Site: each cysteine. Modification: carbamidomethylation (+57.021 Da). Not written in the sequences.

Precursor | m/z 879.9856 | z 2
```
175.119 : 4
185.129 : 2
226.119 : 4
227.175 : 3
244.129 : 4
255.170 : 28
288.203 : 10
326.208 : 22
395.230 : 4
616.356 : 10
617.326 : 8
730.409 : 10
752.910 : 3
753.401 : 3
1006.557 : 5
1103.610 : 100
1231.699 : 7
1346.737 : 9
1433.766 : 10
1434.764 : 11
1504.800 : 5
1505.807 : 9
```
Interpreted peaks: {"175.119": "y1", "185.129": "int(LA)", "227.175": "a2", "244.129": "int(DK)", "255.170": "b2", "288.203": "y2", "326.208": "b3", "395.230": "b4-H2O", "616.356": "y10++", "617.326": "y5", "730.409": "y6", "752.910": "y13++", "1006.557": "y8", "1103.610": "y9", "1231.699": "y10", "1346.737": "y11", "1433.766": "y12", "1434.764": "y12 M+1", "1504.800": "y13", "1505.807": "y13 M+1"}
Peptide matches:
1. [Formyl]-ILASDKPYILAEELR (confidence 85%)
PTMs: formylation on the N-terminus; Elemental formula: C80H131N19O25; Precursor mass error: +0.2 ppm; Share of listed intensity explained: 97%; Cleavages seen: 10 of 14; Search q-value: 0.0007; Protein: Alpha-actinin-2 (Actn2, Q9JI91); Position in protein: 837-851; Observed mass: 1757.957 Da; Residues whose order the peaks leave open: I1-L2, Y8-I9, A11-E13

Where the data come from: The material is from Mus musculus. Recorded for this sample: material: soleus muscle fiber sarcoplasm, laser-microdissected; extract: tryptic digest. Protease used: trypsin. Which instrument? Q Exactive.